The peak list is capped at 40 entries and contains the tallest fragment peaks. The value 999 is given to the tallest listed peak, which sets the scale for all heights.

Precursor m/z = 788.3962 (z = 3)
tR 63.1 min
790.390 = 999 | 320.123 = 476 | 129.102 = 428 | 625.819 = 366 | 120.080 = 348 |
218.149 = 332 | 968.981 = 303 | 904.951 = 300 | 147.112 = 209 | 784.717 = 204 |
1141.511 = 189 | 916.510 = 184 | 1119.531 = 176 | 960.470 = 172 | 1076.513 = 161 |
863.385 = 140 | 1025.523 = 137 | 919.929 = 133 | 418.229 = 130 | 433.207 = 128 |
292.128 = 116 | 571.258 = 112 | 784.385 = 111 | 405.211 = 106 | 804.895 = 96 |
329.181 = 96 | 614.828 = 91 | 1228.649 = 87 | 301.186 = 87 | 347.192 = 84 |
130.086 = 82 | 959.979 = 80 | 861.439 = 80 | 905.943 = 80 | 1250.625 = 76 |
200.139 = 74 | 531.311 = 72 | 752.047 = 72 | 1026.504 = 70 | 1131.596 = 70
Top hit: N[+0.9840]GFIQSLKDDPSQSANLLSEAK
Certainty: 85%
Modifications: deamidation on N1 | Formula: C101H163N27O38 | Theoretical neutral mass: 2362.1652 Da | Mass error: +0.6 ppm | Share of listed intensity explained: 37% | Cleavages seen: 6 of 21 | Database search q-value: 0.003 | Order not shown by the fragments: N1-F3, Q5-D10, P11-S19
Labelled peaks: y1 at 147.112 | y2 at 218.149 | y3 at 347.192 | b3 at 320.123 | b4 at 433.207 | b10 at 1119.531 | y1-H2O at 129.102 | y1-NH3 at 130.086 | y2-H2O at 200.139 | y3-H2O at 329.181 | a3 at 292.128 | a4 at 405.211 | imm(F) at 120.080

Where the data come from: The proteins underwent trypsin digestion. The fragments were produced by HCD.